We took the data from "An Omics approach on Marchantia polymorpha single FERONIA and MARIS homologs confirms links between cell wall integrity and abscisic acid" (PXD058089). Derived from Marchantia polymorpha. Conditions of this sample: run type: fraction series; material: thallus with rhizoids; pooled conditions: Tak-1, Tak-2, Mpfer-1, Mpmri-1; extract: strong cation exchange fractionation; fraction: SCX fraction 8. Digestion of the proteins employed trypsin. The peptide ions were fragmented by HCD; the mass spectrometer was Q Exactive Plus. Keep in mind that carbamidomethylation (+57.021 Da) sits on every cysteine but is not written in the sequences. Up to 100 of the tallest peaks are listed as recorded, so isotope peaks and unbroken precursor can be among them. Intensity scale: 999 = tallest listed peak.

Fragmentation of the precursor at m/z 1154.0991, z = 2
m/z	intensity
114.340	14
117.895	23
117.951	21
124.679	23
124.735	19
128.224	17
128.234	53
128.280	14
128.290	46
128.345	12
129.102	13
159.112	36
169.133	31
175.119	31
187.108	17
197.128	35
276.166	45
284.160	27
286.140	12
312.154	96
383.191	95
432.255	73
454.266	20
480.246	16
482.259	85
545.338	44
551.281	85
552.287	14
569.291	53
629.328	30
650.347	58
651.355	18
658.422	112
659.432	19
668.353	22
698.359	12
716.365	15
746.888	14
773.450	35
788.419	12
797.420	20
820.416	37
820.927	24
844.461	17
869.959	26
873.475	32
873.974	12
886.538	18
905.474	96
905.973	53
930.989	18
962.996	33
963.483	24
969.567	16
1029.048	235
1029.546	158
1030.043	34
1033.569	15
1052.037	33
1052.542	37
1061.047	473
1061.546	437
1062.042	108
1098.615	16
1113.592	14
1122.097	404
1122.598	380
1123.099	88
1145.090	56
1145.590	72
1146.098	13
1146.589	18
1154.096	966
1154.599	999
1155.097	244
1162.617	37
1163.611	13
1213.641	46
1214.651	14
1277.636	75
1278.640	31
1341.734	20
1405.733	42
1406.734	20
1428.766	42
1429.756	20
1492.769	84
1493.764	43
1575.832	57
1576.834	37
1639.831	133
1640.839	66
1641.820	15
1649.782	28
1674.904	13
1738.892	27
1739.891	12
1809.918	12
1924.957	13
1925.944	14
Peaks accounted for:
159.112: a2+
169.133: internal-VP-CO
175.119: y1+
187.108: b2+
197.128: internal-VP
276.166: y2+
284.160: b3+
286.140: internal-VDA
312.154: internal-PVD
383.191: internal-PVDA
432.255: y4+
480.246: b5-H2O+
482.259: internal-PVDAV
545.338: y5+
551.281: b6-H2O+
552.287: b6-H2O+ isotope
569.291: b6+
629.328: internal-PVDAVF
650.347: b7-H2O+
651.355: b7-H2O+ isotope
658.422: y6+
668.353: b7+
746.888: y13++
773.450: y7+
788.419: y14-CH4SO++
797.420: b8-H2O+
820.416: y14++
869.959: y15++
873.475: y16-CH4SO++
873.974: y16-CH4SO++ isotope
886.538: y8+
905.474: y16++
905.973: y16++ isotope
930.989: y17-CH4SO++
962.996: y17++
969.567: y9-CH4SO+
1029.048: y19-CH4SO++
1029.546: y19-CH4SO++ isotope
1030.043: y19-CH4SO++ 2nd isotope
1033.569: y9+
1052.037: y19-H2O++
1052.542: y19-H2O++ isotope
1061.047: y19++
1061.546: y19++ isotope
1062.042: y19++ 2nd isotope
1098.615: y10-CH4SO+
1122.097: precursor-CH4SO++
1122.598: precursor-CH4SO++ isotope
1123.099: precursor-CH4SO++ 2nd isotope
1145.090: precursor-H2O++
1145.590: precursor-H2O++ isotope
1146.098: precursor-H2O++ 2nd isotope
1146.589: precursor-H2O++ 3rd isotope
1154.096: precursor++
1154.599: precursor++ isotope
1155.097: precursor++ 2nd isotope
1162.617: y10+
1163.611: y10+ isotope
1213.641: y11-CH4SO+
1214.651: y11-CH4SO+ isotope
1277.636: y11+
1278.640: y11+ isotope
1341.734: y12-CH4SO+
1405.733: y12+
1406.734: y12+ isotope
1428.766: y13-CH4SO+
1492.769: y13+
1493.764: y13+ isotope
1575.832: y14-CH4SO+
1576.834: y14-CH4SO+ isotope
1639.831: y14+
1640.839: y14+ isotope
1649.782: b15+
1674.904: y15-CH4SO+
1738.892: y15+
1739.891: y15+ isotope
1809.918: y16+
1924.957: y17+
What it could be:
1) SVPVDAVFSKDEM(+15.99)IDIIGVTR - 99%
Chemical formula: C101H167N25O34S
Calculated mass: 2306.1828 Da
Precursor error: +0.4 ppm
Matched intensity: 94%
Backbone bonds with an ion: 18 of 20
Observed mass: 2306.184 Da
Order not shown by the fragments: S1-V2, G18-V19